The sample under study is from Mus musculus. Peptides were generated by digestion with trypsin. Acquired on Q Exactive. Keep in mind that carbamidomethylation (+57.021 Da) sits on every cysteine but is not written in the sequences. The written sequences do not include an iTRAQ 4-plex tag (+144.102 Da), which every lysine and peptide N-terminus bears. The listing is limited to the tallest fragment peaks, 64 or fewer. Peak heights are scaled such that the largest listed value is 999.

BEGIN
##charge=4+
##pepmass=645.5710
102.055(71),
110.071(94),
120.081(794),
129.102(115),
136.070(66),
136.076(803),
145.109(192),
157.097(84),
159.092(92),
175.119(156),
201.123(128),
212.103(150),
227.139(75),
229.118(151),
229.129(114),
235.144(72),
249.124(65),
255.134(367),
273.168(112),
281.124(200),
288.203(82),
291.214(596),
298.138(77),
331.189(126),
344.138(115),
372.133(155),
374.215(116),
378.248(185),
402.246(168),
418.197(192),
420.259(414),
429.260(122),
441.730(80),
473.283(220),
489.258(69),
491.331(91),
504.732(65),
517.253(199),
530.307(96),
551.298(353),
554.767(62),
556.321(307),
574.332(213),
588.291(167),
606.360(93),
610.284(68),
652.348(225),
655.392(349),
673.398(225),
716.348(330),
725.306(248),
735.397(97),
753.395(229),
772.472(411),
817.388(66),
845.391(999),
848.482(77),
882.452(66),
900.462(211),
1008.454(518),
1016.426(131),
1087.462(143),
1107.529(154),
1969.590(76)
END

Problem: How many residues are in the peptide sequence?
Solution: The peptide has 21 residues.

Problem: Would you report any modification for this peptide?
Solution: No, none to report.

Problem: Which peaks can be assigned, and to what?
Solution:
Imm-E 102.055
Imm-F 120.081
internal GV-CO 129.102
Imm-Y 136.076
intact tag 145.109
internal GV 157.097
Imm-W 159.092
internal VE-CO 201.123
internal VE 229.118
internal FT 249.124
y1 291.214
b1 331.189
y2-H2O 402.246
y2 420.259
y6-H2O²⁺ 441.730
a3 489.258
b3 517.253
y3 551.298
b4 588.291
y4 652.348
b6 716.348
y5 753.395
b7 845.391
y6-H2O 882.452
y6 900.462
b8 1008.454
b9 1107.529

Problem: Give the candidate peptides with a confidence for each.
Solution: WGEAGAEYVVESTGVFTTMEK
Match probability: 99%

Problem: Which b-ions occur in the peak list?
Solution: b1, b3, b4, b6, b7, b8 and b9.

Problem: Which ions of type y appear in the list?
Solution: y1, y2, y3, y4, y5 and y6.